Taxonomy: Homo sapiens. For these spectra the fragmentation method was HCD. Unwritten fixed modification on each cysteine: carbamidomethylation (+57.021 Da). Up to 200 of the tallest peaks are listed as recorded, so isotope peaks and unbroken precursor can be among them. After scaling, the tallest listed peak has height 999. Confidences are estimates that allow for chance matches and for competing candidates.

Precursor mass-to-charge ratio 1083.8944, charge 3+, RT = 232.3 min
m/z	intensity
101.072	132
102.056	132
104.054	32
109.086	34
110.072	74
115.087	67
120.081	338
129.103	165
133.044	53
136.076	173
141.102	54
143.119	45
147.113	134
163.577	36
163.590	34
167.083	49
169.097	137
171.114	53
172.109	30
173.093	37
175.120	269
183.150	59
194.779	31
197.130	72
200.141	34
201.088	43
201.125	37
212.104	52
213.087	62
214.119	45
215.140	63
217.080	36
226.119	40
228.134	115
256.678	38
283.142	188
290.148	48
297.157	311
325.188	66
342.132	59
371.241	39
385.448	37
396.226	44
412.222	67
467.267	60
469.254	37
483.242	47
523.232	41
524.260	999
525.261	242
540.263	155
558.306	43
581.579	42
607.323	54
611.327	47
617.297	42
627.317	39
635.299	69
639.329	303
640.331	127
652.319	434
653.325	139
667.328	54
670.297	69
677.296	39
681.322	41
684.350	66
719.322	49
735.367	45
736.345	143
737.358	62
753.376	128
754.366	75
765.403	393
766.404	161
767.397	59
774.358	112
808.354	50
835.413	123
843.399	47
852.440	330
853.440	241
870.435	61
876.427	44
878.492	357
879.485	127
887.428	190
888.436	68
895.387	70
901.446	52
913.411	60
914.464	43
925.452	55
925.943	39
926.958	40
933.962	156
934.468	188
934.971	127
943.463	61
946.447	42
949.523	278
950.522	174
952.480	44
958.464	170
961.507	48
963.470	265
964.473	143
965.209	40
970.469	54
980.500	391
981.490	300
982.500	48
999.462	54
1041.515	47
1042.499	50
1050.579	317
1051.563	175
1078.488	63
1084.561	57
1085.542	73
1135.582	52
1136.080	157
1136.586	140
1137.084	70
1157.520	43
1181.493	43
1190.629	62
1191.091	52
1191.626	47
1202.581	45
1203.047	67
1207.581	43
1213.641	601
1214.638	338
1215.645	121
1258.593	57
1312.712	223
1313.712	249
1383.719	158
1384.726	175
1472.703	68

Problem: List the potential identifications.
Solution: PAQWGVNVQPYSGSPANLAVYTALLQPHDR 0.99

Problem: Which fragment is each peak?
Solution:
mz,ion
175.12,y_1
290.15,y_2
524.26,y_4
652.32,y_5
765.40,y_6
878.49,y_7
949.52,y_8
1050.58,y_9
1213.64,y_10
607.32,y_10²⁺
1312.71,y_11
1135.58,y_21²⁺
169.10,b_2
297.16,b_3
483.24,b_4
540.26,b_5
639.33,b_6
753.38,b_7
852.44,b_8
980.50,b_9
635.30,y_5-NH3
1190.63,y_22-H2O²⁺
1191.09,y_22-NH3²⁺
523.23,b_5-NH3
735.37,b_7-H2O
736.35,b_7-NH3
835.41,b_8-NH3
963.47,b_9-NH3
141.10,a_2
143.12,internal AV-CO
171.11,internal AV
173.09,internal TA
200.14,internal VQ-CO
214.12,internal VN
226.12,internal QP
228.13,internal VQ
283.14,internal PAN
325.19,internal VQP
396.23,internal PANL
467.27,internal PANLA
101.07,imm Q
110.07,imm H
136.08,imm Y
525.26,y_4 13C
640.33,b_6 13C
653.33,y_5 13C
766.40,y_6 13C
853.44,b_8 13C
950.52,y_8 13C
964.47,b_9-NH3 13C
1214.64,y_10 13C
1215.65,y_10 13C2
1313.71,y_11 13C

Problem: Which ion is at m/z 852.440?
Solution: m/z 852.440 is b_8: the first 8 residues (PAQWGVNV), charge 1+.